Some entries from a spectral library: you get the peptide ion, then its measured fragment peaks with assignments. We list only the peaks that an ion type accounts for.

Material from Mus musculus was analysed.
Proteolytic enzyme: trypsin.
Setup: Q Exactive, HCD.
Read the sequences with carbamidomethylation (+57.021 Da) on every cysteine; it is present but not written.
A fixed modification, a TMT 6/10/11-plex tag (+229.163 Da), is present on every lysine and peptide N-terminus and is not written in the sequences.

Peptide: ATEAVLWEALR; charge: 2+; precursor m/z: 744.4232
```
102.055 | 8 = immonium E
112.087 | 8 = immonium R-NH3
157.133 | 8 = internal AL-CO
158.092 | 19 = y1-NH3
159.091 | 60 = immonium W
175.119 | 83 = y1
185.128 | 7 = internal AL
230.170 | 100 = tag ion
271.176 | 13 = y2-NH3
273.212 | 25 = a1
288.202 | 7 = y2
300.170 | 9 = internal LW
301.207 | 30 = b1
302.133 | 5 = internal TEA
316.128 | 9 = internal WE
342.213 | 9 = y3-NH3
359.239 | 33 = y3
374.259 | 6 = a2
387.165 | 8 = internal WEA
402.254 | 12 = b2
429.212 | 6 = internal LWE
488.282 | 5 = y4
503.301 | 7 = a3
531.296 | 21 = b3
574.339 | 5 = a4
602.333 | 45 = b4
673.406 | 9 = a5
674.361 | 9 = y5
701.401 | 71 = b5
735.418 | 6 = prec-H2O(2+)
787.443 | 10 = y6
814.485 | 67 = b6
886.512 | 8 = y7
957.549 | 21 = y8
1000.558 | 13 = b7
1086.592 | 10 = y9
1129.606 | 11 = b8
1187.640 | 19 = y10
1200.644 | 7 = b9
```
Chance of being right: 0.99

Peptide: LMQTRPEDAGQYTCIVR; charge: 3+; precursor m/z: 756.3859
```
101.071 | 10 = immonium Q
112.087 | 13 = immonium R-NH3
133.043 | 16 = immonium C(cam)
136.075 | 27 = immonium Y
158.092 | 14 = y1-NH3
175.119 | 77 = y1
230.170 | 100 = tag ion
257.160 | 9 = y2-NH3
315.259 | 15 = a1
342.129 | 13 = internal PED
343.254 | 25 = b1
430.254 | 11 = b5(2+)
474.294 | 18 = b2
600.814 | 36 = b8(2+)
602.352 | 16 = b3
664.843 | 8 = b10(2+)
728.873 | 22 = b11(2+)
842.473 | 16 = b5-NH3
852.422 | 8 = b13-NH3(2+)
996.490 | 11 = y8
1067.528 | 35 = y9
1182.556 | 8 = y10
1408.649 | 18 = y12
1409.653 | 18 = y12 iso1
```
Chance of being right: 0.99

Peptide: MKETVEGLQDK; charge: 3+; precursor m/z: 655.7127
```
101.071 | 5 = immonium Q
230.170 | 100 = tag ion
333.215 | 5 = a1
361.209 | 9 = b1
376.275 | 62 = y1
424.258 | 19 = b3(2+)
474.782 | 27 = b4(2+)
491.302 | 19 = y2
524.316 | 14 = b5(2+)
588.837 | 25 = b6(2+)
602.333 | 6 = y3-NH3
617.348 | 32 = b7(2+)
619.360 | 17 = y3
649.708 | 7 = prec-H2O(3+)
673.889 | 7 = b8(2+)
737.918 | 4 = b9(2+)
789.465 | 18 = y5
795.431 | 9 = b10(2+)
802.964 | 6 = y10(2+)
918.506 | 11 = y6
948.557 | 4 = b4
1176.667 | 5 = b6
1233.689 | 5 = b7
```
Chance of being right: 0.99

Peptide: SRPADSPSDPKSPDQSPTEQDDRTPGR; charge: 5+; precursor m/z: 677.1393
```
175.119 | 7 = y1
230.170 | 22 = tag ion
237.155 | 3 = b2(2+)
293.674 | 19 = y5(2+)
300.119 | 4 = internal DSP
329.193 | 6 = y3
351.188 | 30 = y6(2+)
378.714 | 56 = b5(2+)
422.229 | 5 = b6(2+)
430.242 | 4 = y4
456.276 | 3 = b2-NH3
472.732 | 6 = y8(2+)
542.350 | 4 = internal PKS
561.974 | 6 = b12(3+)
562.780 | 4 = b9-H2O(2+)
571.785 | 100 = b9(2+)
632.666 | 8 = b14(3+)
636.301 | 6 = y11(2+)
679.818 | 3 = y12(2+)
735.335 | 8 = y13-NH3(2+)
739.392 | 4 = b5-NH3
743.846 | 13 = y13(2+)
747.374 | 52 = y18(3+)
754.431 | 6 = internal PSDPK
756.420 | 3 = b5
826.426 | 4 = b6-NH3
849.885 | 6 = y15(2+)
876.087 | 4 = y22(3+)
893.404 | 4 = y16(2+)
1142.564 | 7 = b9
```
Chance of being right: 0.99

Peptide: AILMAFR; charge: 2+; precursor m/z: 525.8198
```
104.053 | 20 = immonium M
112.087 | 13 = immonium R-NH3
120.081 | 100 = immonium F
157.108 | 4 = y1-H2O
158.092 | 29 = y1-NH3
175.119 | 97 = y1
191.118 | 11 = internal AF-CO
203.085 | 4 = internal MA
219.112 | 8 = internal AF
227.175 | 9 = internal IL
230.170 | 97 = tag ion
245.132 | 4 = internal LM
273.212 | 19 = a1
301.207 | 38 = b1
305.160 | 25 = y2-NH3
316.168 | 6 = internal LMA
322.186 | 6 = y2
376.198 | 9 = y3-NH3
386.296 | 9 = a2
393.224 | 6 = y3
414.291 | 47 = b2
499.380 | 6 = a3
507.237 | 7 = y4-NH3
630.420 | 6 = a4
637.347 | 14 = y5
658.414 | 66 = b4
701.457 | 4 = a5
729.452 | 37 = b5
750.432 | 13 = y6
```
Chance of being right: 0.98